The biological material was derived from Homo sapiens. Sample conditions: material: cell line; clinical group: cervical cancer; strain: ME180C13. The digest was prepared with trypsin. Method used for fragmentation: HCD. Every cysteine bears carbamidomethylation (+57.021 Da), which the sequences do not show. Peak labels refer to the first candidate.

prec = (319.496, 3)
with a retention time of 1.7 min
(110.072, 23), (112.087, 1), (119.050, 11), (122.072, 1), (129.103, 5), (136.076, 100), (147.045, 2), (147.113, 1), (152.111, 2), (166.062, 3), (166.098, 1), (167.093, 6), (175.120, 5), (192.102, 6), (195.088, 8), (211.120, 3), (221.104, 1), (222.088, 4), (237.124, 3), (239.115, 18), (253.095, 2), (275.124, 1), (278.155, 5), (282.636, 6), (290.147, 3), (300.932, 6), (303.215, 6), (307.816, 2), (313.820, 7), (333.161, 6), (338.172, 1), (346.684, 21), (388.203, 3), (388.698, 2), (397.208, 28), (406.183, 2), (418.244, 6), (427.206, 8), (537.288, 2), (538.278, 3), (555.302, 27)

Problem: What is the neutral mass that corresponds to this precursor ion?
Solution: 955.466 Da, obtained as 3 × (m/z − 1.00728).

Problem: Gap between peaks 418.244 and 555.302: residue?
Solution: They sit 137.058 apart, and that matches histidine (H) (residue mass 137.059).

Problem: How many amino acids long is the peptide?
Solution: 7 residues.

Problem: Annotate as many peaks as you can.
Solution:
110.072 H immonium
112.087 R-17 immonium
129.103 y_1-18
136.076 Y immonium
147.113 y_1
152.111 y_2^2+
211.120 int TH-28
221.104 int TH-18
237.124 a_2
239.115 int TH
253.095 int HD
275.124 int HH
278.155 y_4^2+
303.215 y_2
313.820 prec-17^3+
338.172 y_5-17^2+
346.684 y_5^2+
388.203 y_6-18^2+
388.698 y_6-17^2+
397.208 y_6^2+
418.244 y_3
537.288 y_4-18
538.278 y_4-17
555.302 y_4

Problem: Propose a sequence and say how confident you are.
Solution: YTHHDRK
P(correct): 99%
Alternatives: n/a

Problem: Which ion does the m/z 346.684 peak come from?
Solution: That's y_5^2+ at m/z 346.684, in other words the last 5 residues (HHDRK), charge 2+.